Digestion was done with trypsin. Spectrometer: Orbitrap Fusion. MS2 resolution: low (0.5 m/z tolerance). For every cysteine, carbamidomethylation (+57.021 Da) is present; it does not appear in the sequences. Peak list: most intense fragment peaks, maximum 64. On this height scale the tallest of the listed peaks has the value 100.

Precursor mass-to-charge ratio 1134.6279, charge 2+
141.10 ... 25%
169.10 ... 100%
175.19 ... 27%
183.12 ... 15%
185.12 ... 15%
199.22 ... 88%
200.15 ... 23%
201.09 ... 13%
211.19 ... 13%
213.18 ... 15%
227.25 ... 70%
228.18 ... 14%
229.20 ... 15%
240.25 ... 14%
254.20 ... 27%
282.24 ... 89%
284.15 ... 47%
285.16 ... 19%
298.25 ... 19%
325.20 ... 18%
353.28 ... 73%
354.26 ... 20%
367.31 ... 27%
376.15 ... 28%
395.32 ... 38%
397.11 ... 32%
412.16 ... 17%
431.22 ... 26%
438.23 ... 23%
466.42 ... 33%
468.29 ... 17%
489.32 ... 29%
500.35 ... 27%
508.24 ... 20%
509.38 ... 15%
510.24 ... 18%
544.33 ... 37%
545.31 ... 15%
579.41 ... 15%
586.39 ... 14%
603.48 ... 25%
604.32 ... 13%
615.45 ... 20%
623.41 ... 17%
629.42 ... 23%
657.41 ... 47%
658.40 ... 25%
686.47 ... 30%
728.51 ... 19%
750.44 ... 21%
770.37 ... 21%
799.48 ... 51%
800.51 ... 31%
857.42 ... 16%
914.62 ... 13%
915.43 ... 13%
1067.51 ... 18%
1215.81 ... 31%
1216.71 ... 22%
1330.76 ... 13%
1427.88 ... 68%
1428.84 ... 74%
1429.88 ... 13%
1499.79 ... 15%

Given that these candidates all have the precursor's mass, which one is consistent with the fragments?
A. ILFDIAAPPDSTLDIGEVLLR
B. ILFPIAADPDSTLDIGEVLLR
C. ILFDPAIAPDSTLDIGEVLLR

C fits best.

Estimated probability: 0.99
Fragment ions:
m/z 199.22: a2
m/z 1428.84: y13 13C
m/z 227.25: b2
m/z 1427.88: y13
m/z 799.48: y7
m/z 657.41: b6
m/z 800.51: y7 13C
m/z 1215.81: y11
m/z 686.47: y6
m/z 489.32: b4
m/z 175.19: y1
m/z 500.35: y4
m/z 658.40: b6 13C
m/z 629.42: y5
m/z 1216.71: y11 13C
m/z 770.37: b7
m/z 586.39: b5
m/z 914.62: y8
m/z 1330.76: y12